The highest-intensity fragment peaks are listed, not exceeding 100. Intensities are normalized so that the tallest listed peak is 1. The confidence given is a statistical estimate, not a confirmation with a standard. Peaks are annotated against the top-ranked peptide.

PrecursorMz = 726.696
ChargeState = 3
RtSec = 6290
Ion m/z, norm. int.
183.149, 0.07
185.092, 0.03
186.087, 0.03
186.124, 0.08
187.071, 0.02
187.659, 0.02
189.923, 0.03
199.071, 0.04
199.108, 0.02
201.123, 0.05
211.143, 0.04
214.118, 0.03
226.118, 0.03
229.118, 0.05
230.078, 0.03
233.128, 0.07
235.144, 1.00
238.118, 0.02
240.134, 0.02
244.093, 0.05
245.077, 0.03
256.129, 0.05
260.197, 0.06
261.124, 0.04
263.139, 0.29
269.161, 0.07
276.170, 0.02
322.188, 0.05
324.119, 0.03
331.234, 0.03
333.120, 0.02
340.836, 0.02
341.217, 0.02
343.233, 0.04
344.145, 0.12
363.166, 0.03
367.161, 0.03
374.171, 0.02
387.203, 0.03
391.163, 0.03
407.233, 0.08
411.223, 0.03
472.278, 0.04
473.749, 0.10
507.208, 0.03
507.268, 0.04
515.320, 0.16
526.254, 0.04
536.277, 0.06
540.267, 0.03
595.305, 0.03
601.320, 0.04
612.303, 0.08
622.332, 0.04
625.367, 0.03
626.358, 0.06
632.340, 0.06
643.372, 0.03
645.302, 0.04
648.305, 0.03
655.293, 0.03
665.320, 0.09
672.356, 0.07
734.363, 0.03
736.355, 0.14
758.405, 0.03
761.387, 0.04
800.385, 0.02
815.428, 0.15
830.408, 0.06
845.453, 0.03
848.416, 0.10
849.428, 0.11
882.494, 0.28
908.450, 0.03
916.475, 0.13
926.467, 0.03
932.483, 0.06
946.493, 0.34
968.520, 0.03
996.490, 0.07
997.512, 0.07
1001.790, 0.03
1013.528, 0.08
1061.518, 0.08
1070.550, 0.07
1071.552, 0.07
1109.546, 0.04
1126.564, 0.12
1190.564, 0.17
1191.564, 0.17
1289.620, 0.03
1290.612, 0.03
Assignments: y2 = 260.20; y3 = 331.23; y5 = 515.32; y6 = 643.37; y7 = 758.41; y8 = 815.43; y9 = 916.48; y10 = 1013.53; y10²⁺ = 507.27; y11 = 1070.55; y16²⁺ = 830.41; b3 = 244.09; b4 = 391.16; b6 = 632.34; b7 = 761.39; b8 = 848.42; y4-NH3²⁺ = 201.12; y6-H2O = 625.37; y6-NH3 = 626.36; a4 = 363.17; internal GPT-H2O = 238.12; internal GPT = 256.13; y11 iso1 = 1071.55
Rank 1: GGEFKLESPYGPTGDQPSAIK
Est. probability: 99%
Modifications: none | Bonds covered: 15 of 20 | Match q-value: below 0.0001 | From protein: UvrABC system protein B (uvrB, Q8KC79) | Position in protein: 8-28 | Neutral mass: 2177.066 Da
Probably co-isolated: YVEDPLAEEM[Oxidation]LK, 2+, precursor 726.85. Ions: b2 = 263.14; y3 = 407.23; b4 = 507.21; y4 = 536.28; y5 = 665.32; y6 = 736.36; y8 = 946.49; y9 = 1061.52; y10 = 1190.56

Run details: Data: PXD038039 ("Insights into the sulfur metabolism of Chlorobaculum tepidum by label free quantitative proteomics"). Sample source (organism): Chlorobaculum tepidum TLS. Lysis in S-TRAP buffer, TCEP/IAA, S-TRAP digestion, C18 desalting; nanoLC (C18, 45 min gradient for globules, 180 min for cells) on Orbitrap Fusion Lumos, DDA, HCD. Conditions of this sample: material: whole cell lysate; time: 20 hours post incubation. Digested with trypsin. Fragmentation mode: HCD.